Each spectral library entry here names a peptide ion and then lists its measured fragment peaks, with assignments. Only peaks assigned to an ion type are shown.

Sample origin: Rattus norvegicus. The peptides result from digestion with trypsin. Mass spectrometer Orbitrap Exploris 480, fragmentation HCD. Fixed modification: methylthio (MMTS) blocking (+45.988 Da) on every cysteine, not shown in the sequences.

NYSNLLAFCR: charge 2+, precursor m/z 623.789
BEGIN PEAKS
120.081:25 Imm-F
136.076:38 Imm-Y
157.134:7 internal-LA-CO
175.119:12 y1
185.128:6 internal-LA
202.082:4 internal-SN
228.134:3 internal-NL
250.119:81 a2
261.085:7 b2-NH3
278.113:26 b2
315.166:4 internal-SNL
324.116:6 y2
347.134:7 b3-H2O
348.121:3 b3-NH3
365.146:7 b3
471.186:10 y3
542.221:39 y4
592.271:6 b5
655.305:45 y5
768.390:18 y6
882.434:32 y7
951.463:3 y8-H2O
952.441:8 y8-NH3
969.464:100 y8
END PEAKS
How sure: secure